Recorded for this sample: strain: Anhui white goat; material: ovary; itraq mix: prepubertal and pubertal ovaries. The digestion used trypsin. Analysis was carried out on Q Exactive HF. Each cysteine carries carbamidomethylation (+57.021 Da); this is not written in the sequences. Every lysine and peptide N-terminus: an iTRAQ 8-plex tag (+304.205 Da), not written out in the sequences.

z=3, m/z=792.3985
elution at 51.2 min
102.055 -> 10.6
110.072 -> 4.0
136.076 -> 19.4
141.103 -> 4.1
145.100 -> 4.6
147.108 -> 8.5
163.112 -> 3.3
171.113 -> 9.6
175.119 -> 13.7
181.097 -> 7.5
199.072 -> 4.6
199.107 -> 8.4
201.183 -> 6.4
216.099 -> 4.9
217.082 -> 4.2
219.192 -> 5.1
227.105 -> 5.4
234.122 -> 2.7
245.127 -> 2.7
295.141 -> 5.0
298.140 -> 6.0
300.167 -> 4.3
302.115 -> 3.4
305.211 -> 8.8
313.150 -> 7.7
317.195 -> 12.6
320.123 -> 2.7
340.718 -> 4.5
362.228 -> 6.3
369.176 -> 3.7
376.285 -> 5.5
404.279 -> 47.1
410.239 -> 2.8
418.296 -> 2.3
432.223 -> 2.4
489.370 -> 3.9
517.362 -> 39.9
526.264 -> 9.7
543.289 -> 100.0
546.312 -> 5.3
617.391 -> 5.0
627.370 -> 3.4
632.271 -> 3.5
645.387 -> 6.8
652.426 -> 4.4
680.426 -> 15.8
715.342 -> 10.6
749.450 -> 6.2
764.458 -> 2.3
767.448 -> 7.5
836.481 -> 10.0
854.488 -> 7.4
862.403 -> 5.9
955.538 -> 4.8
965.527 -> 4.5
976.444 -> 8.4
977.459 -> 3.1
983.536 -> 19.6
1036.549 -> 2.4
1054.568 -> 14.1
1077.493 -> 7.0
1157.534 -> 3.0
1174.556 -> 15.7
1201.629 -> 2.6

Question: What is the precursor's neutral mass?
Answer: 2374.174 Da, which is the difference m/z − 1.00728 multiplied by 3.

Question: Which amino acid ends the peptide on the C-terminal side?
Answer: R = arginine.

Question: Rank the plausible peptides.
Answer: VLYSSEAFPTNFGDPEAAR - 0.99

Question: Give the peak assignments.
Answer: imm(E) = 102.055; imm(Y) = 136.076; internal PT-CO = 171.113; y1 = 175.119; internal PT-H2O = 181.097; internal SE-H2O = 199.072; internal PT = 199.107; internal TN = 216.099; internal SE = 217.082; internal FP = 245.127; internal PTN-H2O = 295.141; internal PEA = 298.140; y3-NH3 = 300.167; intact tag = 305.211; internal PTN = 313.150; y3 = 317.195; internal FGD = 320.123; internal PEAA = 369.176; a1 = 376.285; b1 = 404.279; a2 = 489.370; b2 = 517.362; y5-NH3 = 526.264; y5 = 543.289; a3 = 652.426; b3 = 680.426; y7 = 715.342; b4-H2O = 749.450; b4 = 767.448; b5-H2O = 836.481; b5 = 854.488; y8 = 862.403; a6 = 955.538; b6-H2O = 965.527; y9 = 976.444; y18-H2O++ = 977.459; b6 = 983.536; b7-H2O = 1036.549; b7 = 1054.568; y10 = 1077.493; y11-NH3 = 1157.534; y11 = 1174.556; b8 = 1201.629

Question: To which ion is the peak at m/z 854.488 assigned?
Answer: The peak at m/z 854.488 belongs to b5, i.e. the first 5 residues (VLYSS), charge 1+.

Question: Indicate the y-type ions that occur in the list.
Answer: y1, y3, y5, y7, y8, y9, y10 and y11.

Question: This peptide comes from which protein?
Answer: Serpin domain-containing protein (LOC102175387, A0A452F854), residues 155 to 173.